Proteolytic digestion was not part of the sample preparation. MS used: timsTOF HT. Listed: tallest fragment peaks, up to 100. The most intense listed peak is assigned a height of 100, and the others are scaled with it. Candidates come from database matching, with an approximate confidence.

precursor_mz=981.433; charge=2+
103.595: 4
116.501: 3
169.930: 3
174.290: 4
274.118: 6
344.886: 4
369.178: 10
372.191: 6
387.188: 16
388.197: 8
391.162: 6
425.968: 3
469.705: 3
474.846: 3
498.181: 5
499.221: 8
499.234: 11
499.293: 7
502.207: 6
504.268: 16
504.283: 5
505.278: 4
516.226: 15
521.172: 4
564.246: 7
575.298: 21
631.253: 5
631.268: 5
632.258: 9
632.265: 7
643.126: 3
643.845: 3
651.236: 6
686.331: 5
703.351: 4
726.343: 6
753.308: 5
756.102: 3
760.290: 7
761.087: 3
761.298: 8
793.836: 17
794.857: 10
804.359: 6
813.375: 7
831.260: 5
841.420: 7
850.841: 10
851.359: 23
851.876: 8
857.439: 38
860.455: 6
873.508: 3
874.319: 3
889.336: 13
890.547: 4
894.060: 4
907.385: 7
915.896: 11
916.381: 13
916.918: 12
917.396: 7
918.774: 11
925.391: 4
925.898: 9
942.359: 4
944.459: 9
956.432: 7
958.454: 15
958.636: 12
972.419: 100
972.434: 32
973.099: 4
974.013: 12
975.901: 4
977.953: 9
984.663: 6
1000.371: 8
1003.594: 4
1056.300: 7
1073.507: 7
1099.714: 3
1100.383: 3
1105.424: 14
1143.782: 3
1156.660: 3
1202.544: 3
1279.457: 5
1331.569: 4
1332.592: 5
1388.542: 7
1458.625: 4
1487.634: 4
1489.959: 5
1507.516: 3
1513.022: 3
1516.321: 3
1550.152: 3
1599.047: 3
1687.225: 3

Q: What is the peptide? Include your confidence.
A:
1. EKEEDEEESPGQAKDEL (99%)

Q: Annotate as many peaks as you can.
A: {"y4+": 504.268, "y5+": 575.298, "y6+": 703.351, "y8+": 857.439, "y9+": 944.459, "y10+": 1073.507, "y11+": 1202.544, "y12+": 1331.569, "y16++": 916.918, "b3+": 387.188, "b4+": 516.226, "b5+": 631.253, "b6+": 760.290, "b7+": 889.336, "b9+": 1105.424, "b14++": 793.836, "b15++": 851.359, "b16++": 915.896, "y6-NH3+": 686.331, "b3-H2O+": 369.178, "b8-H2O+": 1000.371, "precursor-H2O++": 972.419, "int. KEED": 502.207}